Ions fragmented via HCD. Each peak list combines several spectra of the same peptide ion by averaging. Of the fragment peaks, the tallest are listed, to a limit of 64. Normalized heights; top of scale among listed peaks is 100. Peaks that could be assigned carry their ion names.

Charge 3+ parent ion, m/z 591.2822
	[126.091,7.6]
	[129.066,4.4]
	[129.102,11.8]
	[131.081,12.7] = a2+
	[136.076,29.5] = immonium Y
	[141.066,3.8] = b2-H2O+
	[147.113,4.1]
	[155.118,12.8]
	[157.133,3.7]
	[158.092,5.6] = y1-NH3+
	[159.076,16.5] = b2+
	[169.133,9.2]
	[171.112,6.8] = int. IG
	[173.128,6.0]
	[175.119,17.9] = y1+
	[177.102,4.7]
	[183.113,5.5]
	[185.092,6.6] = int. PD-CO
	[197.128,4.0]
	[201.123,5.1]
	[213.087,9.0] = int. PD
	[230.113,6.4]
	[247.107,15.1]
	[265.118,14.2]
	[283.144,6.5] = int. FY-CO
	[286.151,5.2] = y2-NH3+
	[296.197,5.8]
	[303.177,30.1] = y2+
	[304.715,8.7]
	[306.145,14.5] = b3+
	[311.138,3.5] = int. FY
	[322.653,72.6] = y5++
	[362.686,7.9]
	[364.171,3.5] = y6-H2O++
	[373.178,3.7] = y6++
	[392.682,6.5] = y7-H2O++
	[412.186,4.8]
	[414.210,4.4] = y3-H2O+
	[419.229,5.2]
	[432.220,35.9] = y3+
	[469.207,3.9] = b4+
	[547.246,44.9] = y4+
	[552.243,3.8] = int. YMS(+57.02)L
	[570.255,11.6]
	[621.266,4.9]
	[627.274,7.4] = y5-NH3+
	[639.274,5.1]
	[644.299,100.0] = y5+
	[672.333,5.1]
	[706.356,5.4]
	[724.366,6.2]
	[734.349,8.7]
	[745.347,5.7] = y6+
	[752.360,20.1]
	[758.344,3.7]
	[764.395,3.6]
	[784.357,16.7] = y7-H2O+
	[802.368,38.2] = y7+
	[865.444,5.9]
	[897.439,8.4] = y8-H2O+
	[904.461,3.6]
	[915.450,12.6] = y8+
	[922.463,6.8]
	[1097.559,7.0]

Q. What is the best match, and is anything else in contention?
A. TGFYMS(+57.02)LIGTPDEQR
Match confidence: secure, 99%

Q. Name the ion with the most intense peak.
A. mz=644.299; ion=y5+; description=the last 5 residues (PDEQR), charge 1+

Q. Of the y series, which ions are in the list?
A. y1, y2, y3, y4, y5, y6, y7 and y8.